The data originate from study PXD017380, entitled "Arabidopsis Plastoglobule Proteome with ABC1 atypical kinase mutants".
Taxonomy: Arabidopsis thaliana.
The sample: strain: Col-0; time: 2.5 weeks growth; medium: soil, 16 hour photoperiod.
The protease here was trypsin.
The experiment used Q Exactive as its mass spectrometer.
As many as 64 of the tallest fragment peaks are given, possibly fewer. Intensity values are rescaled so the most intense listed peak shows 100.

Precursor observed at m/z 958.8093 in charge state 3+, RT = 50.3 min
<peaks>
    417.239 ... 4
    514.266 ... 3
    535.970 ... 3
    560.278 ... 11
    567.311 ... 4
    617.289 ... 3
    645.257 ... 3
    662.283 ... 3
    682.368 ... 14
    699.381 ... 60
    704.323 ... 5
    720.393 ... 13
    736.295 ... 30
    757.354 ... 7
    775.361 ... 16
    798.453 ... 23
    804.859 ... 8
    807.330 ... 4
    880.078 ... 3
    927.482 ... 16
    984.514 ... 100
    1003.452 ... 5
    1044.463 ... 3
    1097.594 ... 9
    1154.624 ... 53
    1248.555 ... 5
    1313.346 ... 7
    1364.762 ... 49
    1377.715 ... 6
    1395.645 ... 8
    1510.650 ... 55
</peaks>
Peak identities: 417.239: y3 | 699.381: y6 | 798.453: y7 | 927.482: y8 | 984.514: y9 | 1097.594: y10 | 1154.624: y11 | 1364.762: y13 | 560.278: b5 | 617.289: b6 | 704.323: b7 | 775.361: b8 | 1044.463: b11 | 1248.555: b13 | 1395.645: b14 | 1510.650: b15 | 514.266: y4-NH3 | 757.354: b8-H2O | 567.311: internal-PLGLGE
Top hit: PAYLDGSAPGDFGFDPLGLGEVPANLER - 0.99
Modified residues: none | Formula: C130H192N32O42 | Precursor mass error: +6.6 ppm | Backbone bonds with an ion: 15 of 27 | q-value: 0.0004 | From protein: Chlorophyll a-b binding protein 6, chloroplastic (LHCA1, Q01667) | Position in protein: 55-82 | Species: Arabidopsis thaliana | Measured neutral mass: 2873.406 Da | Order not fixed by the main ion series: P1-D5, P9-D11, F12-G13, P16-L17, P23-N25, L26-R28